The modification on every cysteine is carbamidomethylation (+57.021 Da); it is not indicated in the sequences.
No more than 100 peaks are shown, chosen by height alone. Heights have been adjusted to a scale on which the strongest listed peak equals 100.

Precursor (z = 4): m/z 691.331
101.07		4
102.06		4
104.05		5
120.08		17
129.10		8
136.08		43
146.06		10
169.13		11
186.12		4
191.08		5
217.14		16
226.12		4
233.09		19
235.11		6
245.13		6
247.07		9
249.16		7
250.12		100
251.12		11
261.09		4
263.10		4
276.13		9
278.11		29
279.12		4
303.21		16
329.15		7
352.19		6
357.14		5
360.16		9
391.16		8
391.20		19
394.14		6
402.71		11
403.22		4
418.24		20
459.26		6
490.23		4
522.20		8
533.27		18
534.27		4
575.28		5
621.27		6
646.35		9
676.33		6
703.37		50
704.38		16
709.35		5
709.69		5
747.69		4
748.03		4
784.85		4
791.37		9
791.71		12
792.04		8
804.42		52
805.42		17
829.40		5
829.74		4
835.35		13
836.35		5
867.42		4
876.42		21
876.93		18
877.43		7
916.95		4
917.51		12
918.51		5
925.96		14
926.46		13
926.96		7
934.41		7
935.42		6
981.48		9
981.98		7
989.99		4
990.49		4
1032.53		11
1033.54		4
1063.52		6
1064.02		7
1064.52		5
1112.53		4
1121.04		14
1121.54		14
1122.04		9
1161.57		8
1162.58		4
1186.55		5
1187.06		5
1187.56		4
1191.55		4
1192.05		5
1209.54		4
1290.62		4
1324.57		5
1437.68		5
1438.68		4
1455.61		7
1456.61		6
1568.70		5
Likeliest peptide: NYIMDFQVGKEFEEDLTGIDDRK
Posterior probability: 0.99
Other possibilities: none found
Formula: C121H184N30O42S | Calculated monoisotopic mass: 2761.2905 Da | Intensity explained: 84% | Bonds covered: 18 of 22 | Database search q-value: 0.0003 | From protein: Retinol-binding protein 1 (RBP1, P09455) | Order not fixed by the main ion series: N1-Y2, G9-E11, R22-K23
Assignments: Imm-Q at 101.07, Imm-E at 102.06, Imm-M at 104.05, Imm-F at 120.08, y1-H2O+ at 129.10, Imm-Y at 136.08, int. GK at 186.12, int. IM-CO at 217.14, int. DF-CO at 235.11, int. IM at 245.13, int. MD at 247.07, a2+ at 250.12, a2+ isotope at 251.12, b2-NH3+ at 261.09, int. DF at 263.10, int. FQ at 276.13, b2+ at 278.11, b2+ isotope at 279.12, y2+ at 303.21, y6++ at 352.19, int. IMD at 360.16, int. DFQ at 391.16, b3+ at 391.20, int. MDF at 394.14, y7++ at 402.71, y7++ isotope at 403.22, y3+ at 418.24, y8++ at 459.26, int. DFQV at 490.23, int. MDFQ at 522.20, y4+ at 533.27, y4+ isotope at 534.27, y5+ at 646.35, y6+ at 703.37, y6+ isotope at 704.38, y18+++ at 709.35, y18+++ isotope at 709.69, y19+++ at 747.69, y19+++ isotope at 748.03, y20+++ at 791.37, y20+++ isotope at 791.71, y20+++ 2nd isotope at 792.04, y7+ at 804.42, y7+ isotope at 805.42, y15-H2O++ at 867.42, y15++ at 876.42, y15++ isotope at 876.93, y15++ 2nd isotope at 877.43, y16-H2O++ at 916.95, y8+ at 917.51, y8+ isotope at 918.51, y16++ at 925.96, y16++ isotope at 926.46, y16++ 2nd isotope at 926.96, y17-NH3++ at 981.48, y17-NH3++ isotope at 981.98, y17++ at 989.99, y17++ isotope at 990.49, y9+ at 1032.53, y9+ isotope at 1033.54, y18++ at 1063.52, y18++ isotope at 1064.02, y18++ 2nd isotope at 1064.52, y19-NH3++ at 1112.53, y19++ at 1121.04, y19++ isotope at 1121.54, y19++ 2nd isotope at 1122.04, y10+ at 1161.57, y10+ isotope at 1162.58, y20++ at 1186.55, y20++ isotope at 1187.06, y20++ 2nd isotope at 1187.56, y11+ at 1290.62, y12+ at 1437.68, y12+ isotope at 1438.68

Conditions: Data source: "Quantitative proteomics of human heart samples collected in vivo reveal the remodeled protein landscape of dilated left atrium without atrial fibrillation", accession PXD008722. This one is from Homo sapiens. Sample details: material: right atrium biopsy; clinical group: mitral valve regurgitation; fraction: 10. Cleaved with trypsin. Fragment spectra were generated by HCD and measured on Q Exactive.